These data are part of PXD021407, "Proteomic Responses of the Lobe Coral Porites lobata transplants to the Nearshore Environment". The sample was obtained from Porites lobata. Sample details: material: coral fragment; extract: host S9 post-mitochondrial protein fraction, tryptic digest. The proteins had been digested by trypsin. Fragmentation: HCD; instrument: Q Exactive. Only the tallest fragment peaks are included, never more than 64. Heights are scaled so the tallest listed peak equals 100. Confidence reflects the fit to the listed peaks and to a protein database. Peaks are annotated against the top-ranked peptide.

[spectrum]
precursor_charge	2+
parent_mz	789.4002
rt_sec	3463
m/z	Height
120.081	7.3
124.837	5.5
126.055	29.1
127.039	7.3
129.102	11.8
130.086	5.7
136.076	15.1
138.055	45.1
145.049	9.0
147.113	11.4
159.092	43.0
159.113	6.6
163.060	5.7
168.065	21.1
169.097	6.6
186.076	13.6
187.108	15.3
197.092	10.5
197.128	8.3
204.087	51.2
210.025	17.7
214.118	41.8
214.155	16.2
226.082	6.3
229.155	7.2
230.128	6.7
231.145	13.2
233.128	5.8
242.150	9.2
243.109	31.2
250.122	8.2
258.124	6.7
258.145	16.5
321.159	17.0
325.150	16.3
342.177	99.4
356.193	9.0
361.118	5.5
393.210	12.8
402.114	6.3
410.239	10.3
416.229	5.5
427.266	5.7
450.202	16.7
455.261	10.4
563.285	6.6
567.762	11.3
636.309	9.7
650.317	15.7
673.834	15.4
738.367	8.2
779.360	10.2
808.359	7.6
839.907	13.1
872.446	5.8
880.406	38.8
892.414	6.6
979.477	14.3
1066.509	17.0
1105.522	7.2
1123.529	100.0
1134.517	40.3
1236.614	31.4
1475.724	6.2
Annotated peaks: 147.11 [y1], 250.12 [y2], 321.16 [y3], 450.20 [y4], 563.29 [y5], 650.32 [y6], 779.36 [y7], 880.41 [y8], 979.48 [y9], 1066.51 [y10], 1123.53 [y11], 1236.61 [y12], 214.12 [b2], 342.18 [b3], 455.26 [b4], 129.10 [y1-H2O], 130.09 [y1-NH3], 1105.52 [y11-H2O], 673.83 [y13-H2O^2], 197.09 [b2-NH3], 325.15 [b3-NH3], 427.27 [a4], 159.11 [int SV-CO], 169.10 [int SV-H2O], 187.11 [int SV], 214.16 [int QI-CO], 242.15 [int QI], 243.11 [int NQ], 258.15 [int IGS], 356.19 [int NQI]
Sequences that fit:
* VNQIGSVTESIEACK [90%]
PTMs: none
Error: +5.8 ppm
From protein: Enolase (PLOB_00039438, A0ABN8MYC1)
Precursor neutral mass: 1576.786 Da
Order not fixed by the main ion series: V1-N2